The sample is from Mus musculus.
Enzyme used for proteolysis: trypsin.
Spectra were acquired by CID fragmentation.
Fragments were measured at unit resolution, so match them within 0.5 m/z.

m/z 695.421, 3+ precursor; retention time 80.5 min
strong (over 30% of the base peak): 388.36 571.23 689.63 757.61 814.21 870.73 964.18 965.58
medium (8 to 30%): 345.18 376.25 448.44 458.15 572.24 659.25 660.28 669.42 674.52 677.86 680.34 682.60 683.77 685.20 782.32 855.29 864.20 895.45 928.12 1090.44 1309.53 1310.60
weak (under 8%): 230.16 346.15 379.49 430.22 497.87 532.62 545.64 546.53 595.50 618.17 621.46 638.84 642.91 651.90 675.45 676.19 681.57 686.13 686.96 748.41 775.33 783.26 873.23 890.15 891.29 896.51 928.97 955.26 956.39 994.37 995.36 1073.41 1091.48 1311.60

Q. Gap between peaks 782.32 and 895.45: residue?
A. gap=113.13; residue=leucine or isoleucine (L/I); residue mass=113.08

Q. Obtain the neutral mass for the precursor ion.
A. 2083.241 Da, where the mass equals 3 times (m/z − 1.00728).

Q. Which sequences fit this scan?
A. [+229.1629]-DILPNLVSLDVSGRK[+229.1629]
Assignment confidence: 0.99

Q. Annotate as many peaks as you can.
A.
* 376.25 = y1 +K[+229.1629]
* 676.19 = y4 +SGR
* 775.33 = y5 +V
* 388.36 = y5++
* 1090.44 = y8 +SLD
* 545.64 = y8++
* 595.50 = y9++ +V
* 651.90 = y10++ +L
* 757.61 = y12++ +PN
* 814.21 = y13++ +L
* 870.73 = y14++ +I
* 345.18 = b1 +[+229.1629]-D
* 458.15 = b2 +I
* 571.23 = b3 +L
* 782.32 = b5 +PN
* 895.45 = b6 +L
* 448.44 = b6++
* 994.37 = b7 +V
* 497.87 = b7++
* 1309.53 = b10 +SLD
* 855.29 = b14++
* 659.25 = y4-NH3
* 642.91 = y10-H2O++
* 430.22 = a2
* 689.63 = prec-H2O+++
* 783.26 = b5 isotope
* 896.51 = b6 isotope
* 995.36 = b7 isotope
* 1091.48 = y8 isotope

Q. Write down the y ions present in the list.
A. y1, y4, y5, y8, y9, y10, y12, y13 and y14.